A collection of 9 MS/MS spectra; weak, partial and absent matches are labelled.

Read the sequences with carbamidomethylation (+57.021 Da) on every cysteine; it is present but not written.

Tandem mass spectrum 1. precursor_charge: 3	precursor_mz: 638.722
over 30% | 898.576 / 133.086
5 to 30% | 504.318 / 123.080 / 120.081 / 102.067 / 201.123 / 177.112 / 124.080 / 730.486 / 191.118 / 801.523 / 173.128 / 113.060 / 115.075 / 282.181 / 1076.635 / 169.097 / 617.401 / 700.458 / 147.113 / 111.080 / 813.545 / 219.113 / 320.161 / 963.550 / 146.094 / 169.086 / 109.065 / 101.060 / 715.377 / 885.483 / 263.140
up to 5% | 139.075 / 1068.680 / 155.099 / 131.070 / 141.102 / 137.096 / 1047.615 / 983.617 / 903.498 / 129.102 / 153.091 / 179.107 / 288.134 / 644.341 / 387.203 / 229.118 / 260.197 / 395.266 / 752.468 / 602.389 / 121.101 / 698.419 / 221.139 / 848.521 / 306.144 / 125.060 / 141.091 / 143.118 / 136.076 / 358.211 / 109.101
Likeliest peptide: AFSVVASALGIPALLPFLK, confident, 99%
Mods: none
Bond coverage: 11 of 18
Measured neutral mass: 1913.144 Da
Order not shown by the fragments: A1-F2, V4-L9, P16-F17
Assignments: 120.08 Imm-F, 129.10 y1-H2O, 141.10 internal-PA-CO, 147.11 y1, 169.10 internal-PA, 191.12 a2, 219.11 b2, 260.20 y2, 282.18 internal-IPA, 288.13 b3-H2O, 306.14 b3, 358.21 internal-LPF, 387.20 b4-H2O, 395.27 internal-IPAL, 504.32 y4, 617.40 y5, 644.34 b7-H2O, 715.38 b8-H2O, 730.49 y6, 801.52 y7, 848.52 y17++, 885.48 b10-H2O, 898.58 y8, 903.50 b10, 1068.68 y10

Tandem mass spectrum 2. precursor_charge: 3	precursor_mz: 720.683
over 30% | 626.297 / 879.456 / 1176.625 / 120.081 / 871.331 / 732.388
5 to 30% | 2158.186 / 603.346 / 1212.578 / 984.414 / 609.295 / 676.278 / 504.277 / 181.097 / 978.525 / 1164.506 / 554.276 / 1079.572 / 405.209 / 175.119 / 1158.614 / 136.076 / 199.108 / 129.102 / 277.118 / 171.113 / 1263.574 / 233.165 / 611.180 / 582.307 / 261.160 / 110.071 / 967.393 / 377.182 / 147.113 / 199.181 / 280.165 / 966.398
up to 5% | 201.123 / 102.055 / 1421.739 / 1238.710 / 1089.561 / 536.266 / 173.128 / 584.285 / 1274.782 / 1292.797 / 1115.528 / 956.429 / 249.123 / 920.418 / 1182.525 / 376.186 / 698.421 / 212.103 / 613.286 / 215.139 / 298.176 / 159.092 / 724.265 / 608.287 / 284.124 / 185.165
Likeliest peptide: LFSM(+15.99)M(+15.99)NDLPTVFEVVTER, confident, 99%
Mods: oxidation on M4 and oxidation on M5
Bond coverage: 11 of 17
Measured neutral mass: 2159.027 Da
Order not shown by the fragments: L1-F2, S3-D7, T16-E17
Assignments: 102.06 Imm-E, 120.08 Imm-F, 171.11 internal-PT-CO, 173.13 internal-TV-CO, 175.12 y1, 181.10 internal-PT-H2O, 199.11 internal-PT, 201.12 internal-TV, 233.17 a2, 249.12 internal-FE-CO, 261.16 b2, 277.12 internal-FE, 280.17 internal-PTV-H2O, 298.18 internal-PTV, 376.19 internal-VFE, 405.21 y3, 504.28 y4, 603.35 y5, 732.39 y6, 871.33 b7, 879.46 y7, 920.42 b8-CH4SO, 966.40 b8-H2O, 967.39 b8-NH3, 978.53 y8, 984.41 b8, 1079.57 y9, 1158.61 y10-H2O, 1164.51 b10-H2O, 1176.63 y10, 1182.53 b10, 1263.57 b11-H2O

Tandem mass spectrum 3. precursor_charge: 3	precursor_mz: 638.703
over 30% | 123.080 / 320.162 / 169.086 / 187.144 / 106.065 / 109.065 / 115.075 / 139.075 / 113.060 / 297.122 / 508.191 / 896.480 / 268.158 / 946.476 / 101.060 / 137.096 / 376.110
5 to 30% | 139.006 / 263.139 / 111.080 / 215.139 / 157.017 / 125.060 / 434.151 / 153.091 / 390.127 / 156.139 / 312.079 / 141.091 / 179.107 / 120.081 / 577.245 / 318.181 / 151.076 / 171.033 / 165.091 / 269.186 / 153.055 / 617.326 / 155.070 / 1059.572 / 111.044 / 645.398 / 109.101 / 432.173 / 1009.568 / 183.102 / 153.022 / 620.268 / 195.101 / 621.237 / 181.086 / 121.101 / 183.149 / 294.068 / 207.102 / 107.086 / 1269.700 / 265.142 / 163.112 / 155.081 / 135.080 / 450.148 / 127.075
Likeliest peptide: TLAFVLPILESLTNGPTK, probable, 90%
Mods: none
Bond coverage: 5 of 17
Measured neutral mass: 1913.087 Da
Order not shown by the fragments: T1-L2, A3-L6, P7-I8, E10-L12, T13-K18
Assignments: 120.08 Imm-F, 187.14 a2, 215.14 b2, 617.33 y6, 645.40 b6, 946.48 y9, 1059.57 y10, 1269.70 y12

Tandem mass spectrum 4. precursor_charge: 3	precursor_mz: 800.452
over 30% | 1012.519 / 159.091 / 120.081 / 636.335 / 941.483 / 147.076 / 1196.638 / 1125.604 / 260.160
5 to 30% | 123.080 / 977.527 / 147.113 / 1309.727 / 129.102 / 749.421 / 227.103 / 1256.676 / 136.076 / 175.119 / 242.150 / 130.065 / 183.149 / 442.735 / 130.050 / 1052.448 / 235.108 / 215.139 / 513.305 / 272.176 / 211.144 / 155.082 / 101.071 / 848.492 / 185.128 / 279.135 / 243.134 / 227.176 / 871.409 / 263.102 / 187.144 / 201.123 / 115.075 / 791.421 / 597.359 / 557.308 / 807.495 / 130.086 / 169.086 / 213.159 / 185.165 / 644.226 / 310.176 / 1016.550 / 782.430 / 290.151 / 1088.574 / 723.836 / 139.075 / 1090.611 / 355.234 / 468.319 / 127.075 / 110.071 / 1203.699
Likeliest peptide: FPAQAAGAVAGALAILEVIPTQYK, probable, 90%
Mods: none
Bond coverage: 11 of 23
Measured neutral mass: 2398.334 Da
Order not shown by the fragments: F1-G11, P20-Q22
Assignments: 101.07 Imm-Q, 120.08 Imm-F, 129.10 y1-H2O, 130.09 y1-NH3, 136.08 Imm-Y, 147.08 y2-NH3++, 147.11 y1, 183.15 internal-IP-CO, 185.13 internal-AL, 185.17 internal-VI-CO, 211.14 internal-IP, 213.16 internal-VI, 215.14 internal-LE-CO, 227.18 internal-IL, 242.15 internal-AVA, 243.13 internal-LE, 310.18 y2, 636.34 y5, 749.42 y6, 848.49 y7, 941.48 b11, 977.53 y8, 1012.52 b12, 1090.61 y9, 1125.60 b13, 1196.64 b14, 1203.70 y10, 1309.73 b15

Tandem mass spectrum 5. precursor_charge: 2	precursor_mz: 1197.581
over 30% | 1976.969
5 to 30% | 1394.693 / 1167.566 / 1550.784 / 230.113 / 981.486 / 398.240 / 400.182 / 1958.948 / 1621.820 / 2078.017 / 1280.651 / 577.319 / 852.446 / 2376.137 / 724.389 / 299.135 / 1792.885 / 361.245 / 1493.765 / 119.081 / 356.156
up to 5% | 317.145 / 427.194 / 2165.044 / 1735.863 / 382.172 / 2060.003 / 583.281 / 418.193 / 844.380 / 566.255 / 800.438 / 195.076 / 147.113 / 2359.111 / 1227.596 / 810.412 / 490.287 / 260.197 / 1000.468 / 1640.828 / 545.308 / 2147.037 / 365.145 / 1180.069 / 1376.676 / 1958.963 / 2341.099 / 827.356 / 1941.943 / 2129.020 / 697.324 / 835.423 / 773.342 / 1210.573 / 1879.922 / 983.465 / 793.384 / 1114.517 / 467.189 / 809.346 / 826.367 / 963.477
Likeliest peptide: TQSTPSGNAGVNLWEQFSETLK, confident, 99%
Mods: none
Bond coverage: 20 of 21
Measured neutral mass: 2393.147 Da
Order not shown by the fragments: T1-Q2
Assignments: 147.11 y1, 230.11 b2, 260.20 y2, 299.14 b3-H2O, 317.15 b3, 356.16 internal-PSGN, 361.25 y3, 400.18 b4-H2O, 418.19 b4, 427.19 internal-PSGNA, 490.29 y4, 577.32 y5, 724.39 y6, 773.34 b8, 826.37 b9-H2O, 827.36 b9-NH3, 835.42 y7-NH3, 844.38 b9, 852.45 y7, 963.48 y8-H2O, 981.49 y8, 1000.47 b11, 1114.52 b12, 1167.57 y9, 1210.57 b13-NH3, 1227.60 b13, 1280.65 y10, 1376.68 y11-H2O, 1394.69 y11, 1493.77 y12, 1550.78 y13, 1621.82 y14, 1735.86 y15, 1792.89 y16, 1879.92 y17, 1958.96 y18-H2O, 1976.97 y18, 2060.00 y19-H2O, 2078.02 y19, 2147.04 y20-H2O, 2165.04 y20

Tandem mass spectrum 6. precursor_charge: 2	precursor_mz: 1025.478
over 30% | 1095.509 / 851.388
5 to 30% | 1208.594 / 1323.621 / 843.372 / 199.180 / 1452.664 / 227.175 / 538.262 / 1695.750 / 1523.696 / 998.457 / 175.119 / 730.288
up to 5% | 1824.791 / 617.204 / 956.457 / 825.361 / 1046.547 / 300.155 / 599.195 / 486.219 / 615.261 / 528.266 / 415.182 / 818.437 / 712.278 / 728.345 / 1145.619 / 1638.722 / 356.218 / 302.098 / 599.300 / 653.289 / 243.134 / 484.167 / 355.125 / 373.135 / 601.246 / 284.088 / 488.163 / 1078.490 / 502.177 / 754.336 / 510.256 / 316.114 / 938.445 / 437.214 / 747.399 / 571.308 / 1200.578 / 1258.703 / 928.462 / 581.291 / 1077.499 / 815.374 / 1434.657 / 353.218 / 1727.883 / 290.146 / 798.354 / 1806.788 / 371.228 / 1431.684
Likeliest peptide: CADSNDELVEVAGEISSVR, probable, 90%
Mods: only the fixed ones
Bond coverage: 6 of 18
Measured neutral mass: 2048.941 Da
Order not shown by the fragments: C1-E7, E10-V11, G13-V18
Assignments: 175.12 y1, 747.40 y7, 818.44 y8, 1046.55 y10, 1145.62 y11, 1258.70 y12

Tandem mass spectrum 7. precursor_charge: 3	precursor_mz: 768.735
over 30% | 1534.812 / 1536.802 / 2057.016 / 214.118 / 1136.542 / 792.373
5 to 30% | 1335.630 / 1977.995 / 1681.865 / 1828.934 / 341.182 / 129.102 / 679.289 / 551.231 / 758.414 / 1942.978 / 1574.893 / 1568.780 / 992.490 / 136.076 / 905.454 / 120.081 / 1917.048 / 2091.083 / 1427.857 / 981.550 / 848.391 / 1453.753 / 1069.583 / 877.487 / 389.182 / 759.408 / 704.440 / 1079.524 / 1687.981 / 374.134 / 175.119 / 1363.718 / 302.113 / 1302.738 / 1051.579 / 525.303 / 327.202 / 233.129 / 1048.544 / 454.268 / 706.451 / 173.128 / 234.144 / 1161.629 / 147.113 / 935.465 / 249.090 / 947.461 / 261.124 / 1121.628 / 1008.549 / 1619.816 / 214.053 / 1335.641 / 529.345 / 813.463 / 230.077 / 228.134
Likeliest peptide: VNITEKPLSSVGSSLLQSDDSK, confident, 99%
Mods: none
Bond coverage: 13 of 21
Measured neutral mass: 2303.183 Da
Order not shown by the fragments: V1-N2, T4-K6, P7-S10, S18-D20
Assignments: 129.10 y1-H2O, 147.11 y1, 214.12 b2, 234.14 y2, 327.20 b3, 551.23 y5, 679.29 y6, 792.37 y7, 813.46 b16++, 877.49 b17++, 905.45 y8, 992.49 y9, 1051.58 b10-H2O, 1069.58 b10, 1079.52 y10, 1136.54 y11, 1619.82 y16, 1978.00 y19, 2091.08 y20

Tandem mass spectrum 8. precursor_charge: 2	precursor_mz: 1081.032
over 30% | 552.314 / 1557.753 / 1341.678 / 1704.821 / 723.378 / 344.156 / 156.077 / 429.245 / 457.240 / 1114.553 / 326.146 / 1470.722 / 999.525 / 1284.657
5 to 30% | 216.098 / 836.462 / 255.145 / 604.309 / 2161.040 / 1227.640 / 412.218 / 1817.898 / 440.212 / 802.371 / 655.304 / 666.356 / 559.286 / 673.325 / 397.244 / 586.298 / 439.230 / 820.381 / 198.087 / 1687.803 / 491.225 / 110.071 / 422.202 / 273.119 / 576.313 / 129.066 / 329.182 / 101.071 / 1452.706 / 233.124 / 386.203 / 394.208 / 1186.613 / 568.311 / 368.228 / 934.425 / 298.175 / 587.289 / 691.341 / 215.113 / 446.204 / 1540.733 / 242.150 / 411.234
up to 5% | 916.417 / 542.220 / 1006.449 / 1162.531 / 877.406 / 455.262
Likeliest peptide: QSQIDM(+15.99)LTIEYELFRMK, possible, 50%; alternatively QSQIDMLTIEYELFRM(+15.99)K, unlikely, 10%
Measured neutral mass: 2160.049 Da
Assignments under the best match: 101.07 a1, 198.09 b2-H2O, 216.10 b2, 326.15 b3-H2O, 329.18 internal-SQI, 344.16 b3, 429.25 a4, 439.23 b4-H2O, 440.21 b4-NH3, 457.24 b4, 655.30 b6-CH4SO, 1687.80 y13-NH3, 1704.82 y13

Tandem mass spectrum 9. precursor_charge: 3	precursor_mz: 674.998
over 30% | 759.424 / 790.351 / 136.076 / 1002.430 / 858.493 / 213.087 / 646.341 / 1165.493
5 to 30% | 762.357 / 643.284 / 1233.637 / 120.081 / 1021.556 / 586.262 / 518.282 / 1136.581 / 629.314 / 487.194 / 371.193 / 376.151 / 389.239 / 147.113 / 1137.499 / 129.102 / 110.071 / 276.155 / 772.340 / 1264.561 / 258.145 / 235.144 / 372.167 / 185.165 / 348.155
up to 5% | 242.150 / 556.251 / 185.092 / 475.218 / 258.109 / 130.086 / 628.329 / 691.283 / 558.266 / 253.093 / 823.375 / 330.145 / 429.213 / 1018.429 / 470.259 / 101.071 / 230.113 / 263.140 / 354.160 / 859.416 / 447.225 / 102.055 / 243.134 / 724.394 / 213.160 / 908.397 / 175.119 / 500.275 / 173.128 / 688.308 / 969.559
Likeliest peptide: SFHDVGFPDYVIQEIEK, confident, 99%
Mods: none
Bond coverage: 14 of 16
Measured neutral mass: 2021.972 Da
Order not shown by the fragments: S1-H3
Assignments: 101.07 Imm-Q, 102.06 Imm-E, 110.07 Imm-H, 120.08 Imm-F, 129.10 y1-H2O, 130.09 y1-NH3, 136.08 Imm-Y, 147.11 y1, 185.09 internal-PD-CO, 185.17 internal-VI-CO, 213.09 internal-PD, 213.16 internal-VI, 230.11 internal-QE-CO, 235.14 internal-YV-CO, 242.15 internal-IQ, 243.13 internal-EI, 253.09 internal-HD, 258.11 internal-QE, 258.15 y2-H2O, 263.14 internal-YV, 276.16 y2, 354.16 b3-H2O, 371.19 internal-IQE, 372.17 b3, 376.15 internal-PDY, 389.24 y3, 470.26 internal-VIQE, 475.22 internal-PDYV, 487.19 b4, 500.28 y4-H2O, 518.28 y4, 558.27 a5, 586.26 b5, 628.33 y5-H2O, 629.31 y5-NH3, 643.28 b6, 646.34 y5, 759.42 y6, 762.36 a7, 772.34 b7-H2O, 790.35 b7, 858.49 y7, 1002.43 b9, 1021.56 y8, 1136.58 y9, 1137.50 a10, 1165.49 b10, 1233.64 y10, 1264.56 b11

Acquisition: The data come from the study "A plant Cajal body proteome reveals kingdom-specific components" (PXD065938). Species of origin: Nicotiana benthamiana. Formaldehyde-fixed leaves; FANS then FAPS of CoilinA-GFP particles, ultracentrifugation; or TurboID biotin labelling with streptavidin enrichment. SDS-PAGE in-gel digestion, C18 StageTips; nanoLC-MS/MS on Exploris 480 (top20 HCD) or Q Exactive HF (top7). Protein digestion was performed with trypsin. Fragment peaks have been charge-reduced to 1+ wherever their charge could be determined.